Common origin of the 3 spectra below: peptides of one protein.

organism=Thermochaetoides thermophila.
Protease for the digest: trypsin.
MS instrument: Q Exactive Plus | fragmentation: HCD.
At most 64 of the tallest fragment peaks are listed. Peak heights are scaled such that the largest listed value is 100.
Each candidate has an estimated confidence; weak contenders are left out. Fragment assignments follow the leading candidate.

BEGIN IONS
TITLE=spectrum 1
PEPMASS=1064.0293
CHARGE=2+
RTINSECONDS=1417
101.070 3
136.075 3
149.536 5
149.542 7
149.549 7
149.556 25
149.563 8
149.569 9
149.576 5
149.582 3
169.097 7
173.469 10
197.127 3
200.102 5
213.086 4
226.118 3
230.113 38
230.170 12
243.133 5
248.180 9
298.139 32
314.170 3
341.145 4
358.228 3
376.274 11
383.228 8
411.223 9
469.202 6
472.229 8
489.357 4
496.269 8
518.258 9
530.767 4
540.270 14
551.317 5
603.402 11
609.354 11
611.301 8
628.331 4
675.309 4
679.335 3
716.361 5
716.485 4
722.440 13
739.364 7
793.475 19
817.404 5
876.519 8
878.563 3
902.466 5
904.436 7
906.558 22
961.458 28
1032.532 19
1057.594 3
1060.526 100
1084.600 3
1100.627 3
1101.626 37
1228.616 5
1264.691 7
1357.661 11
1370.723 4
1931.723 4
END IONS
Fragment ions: 230.11 y2+, 358.23 b2+, 518.26 b3+, 716.36 b5+, 817.40 b6+, 904.44 b7+, 961.46 b8+, 1060.53 b9+, 1228.62 b11+, 1357.66 b12+, 213.09 y2-NH3+, 1032.53 a9+, 298.14 int PAE, 314.17 int AEI, 411.22 int PAEI, 611.30 int PAEIEA, 101.07 immonium Q, 230.17 intact tag
Putative peptide: [+229.1629]-GAC[+57.0215]PTTSGVPAEIEAQVPN
Reliability: near certain, 99%

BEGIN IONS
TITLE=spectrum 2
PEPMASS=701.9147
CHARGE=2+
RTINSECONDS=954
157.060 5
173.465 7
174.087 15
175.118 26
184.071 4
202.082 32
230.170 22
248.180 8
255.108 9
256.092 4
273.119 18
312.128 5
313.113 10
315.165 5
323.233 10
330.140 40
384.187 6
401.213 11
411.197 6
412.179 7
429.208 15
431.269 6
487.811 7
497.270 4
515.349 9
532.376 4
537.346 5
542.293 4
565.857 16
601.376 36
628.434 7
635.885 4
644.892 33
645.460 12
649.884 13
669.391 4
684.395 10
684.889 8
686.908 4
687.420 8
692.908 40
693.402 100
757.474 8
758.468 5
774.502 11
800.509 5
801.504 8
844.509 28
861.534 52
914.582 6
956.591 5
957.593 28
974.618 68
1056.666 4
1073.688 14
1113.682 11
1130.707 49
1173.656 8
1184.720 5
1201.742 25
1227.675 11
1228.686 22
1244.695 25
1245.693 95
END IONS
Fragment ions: 175.12 y1+, 532.38 y2+, 645.46 y3+, 774.50 y4+, 861.53 y5+, 431.27 y5++, 974.62 y6+, 487.81 y6++, 1073.69 y7+, 537.35 y7++, 1130.71 y8+, 565.86 y8++, 1201.74 y9+, 601.38 y9++, 644.89 y10++, 202.08 b2+, 273.12 b3+, 330.14 b4+, 429.21 b5+, 542.29 b6+, 515.35 y2-NH3+, 628.43 y3-NH3+, 757.47 y4-NH3+, 844.51 y5-NH3+, 957.59 y6-NH3+, 1056.67 y7-NH3+, 1113.68 y8-NH3+, 1184.72 y9-NH3+, 635.89 y10-H2O++, 184.07 b2-H2O+, 255.11 b3-H2O+, 256.09 b3-NH3+, 312.13 b4-H2O+, 313.11 b4-NH3+, 411.20 b5-H2O+, 412.18 b5-NH3+, 174.09 a2+, 401.21 a5+, 692.91 prec-H2O++, 693.40 prec-NH3++, 315.17 int SAGV, 687.42 int SEIK[+229.1629], 230.17 intact tag
Putative peptide: NSAGVLSEIK[+229.1629]R
Reliability: near certain, 99%

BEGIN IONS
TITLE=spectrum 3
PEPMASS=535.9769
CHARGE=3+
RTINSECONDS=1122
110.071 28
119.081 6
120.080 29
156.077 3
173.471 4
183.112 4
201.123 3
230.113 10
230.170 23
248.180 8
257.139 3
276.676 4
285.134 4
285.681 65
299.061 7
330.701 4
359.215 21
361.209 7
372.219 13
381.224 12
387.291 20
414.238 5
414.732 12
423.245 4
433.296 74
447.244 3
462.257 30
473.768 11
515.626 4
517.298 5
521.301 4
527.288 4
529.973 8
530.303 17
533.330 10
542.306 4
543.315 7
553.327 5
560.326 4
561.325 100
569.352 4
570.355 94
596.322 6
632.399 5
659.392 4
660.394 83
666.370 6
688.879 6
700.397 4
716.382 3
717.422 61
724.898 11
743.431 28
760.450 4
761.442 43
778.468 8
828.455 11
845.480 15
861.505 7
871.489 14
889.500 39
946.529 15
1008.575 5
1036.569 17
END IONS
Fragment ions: 570.36 y2+, 285.68 y2++, 717.42 y3+, 359.22 y3++, 845.48 y4+, 423.25 y4++, 946.53 y5+, 473.77 y5++, 361.21 b1+, 462.26 b2+, 561.33 b3+, 660.39 b4+, 761.44 b5+, 889.50 b6+, 1036.57 b7+, 553.33 y2-NH3+, 700.40 y3-NH3+, 828.46 y4-NH3+, 414.73 y4-NH3++, 543.32 b3-H2O+, 743.43 b5-H2O+, 871.49 b6-H2O+, 533.33 a3+, 632.40 a4+, 861.51 a6+, 1008.58 a7+, 529.97 prec-H2O+++, 530.30 prec-NH3+++, 183.11 int TV-H2O, 201.12 int TV, 230.11 int TQ, 110.07 immonium H, 120.08 immonium F, 230.17 intact tag
Putative peptide: [+229.1629]-MTVVTQFH[+57.0215]K[+229.1629]
Reliability: very likely, 90%

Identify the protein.
Glucanase (CTHT_0031000, G0S477, Chaetomium thermophilum).

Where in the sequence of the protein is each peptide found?
MTVVTQFHK (305-313), NSAGVLSEIKR (314-324), GACPTTSGVPAEIEAQVPN (417-435).

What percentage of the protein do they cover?
Residue count: 39 covered of 530 total (7%).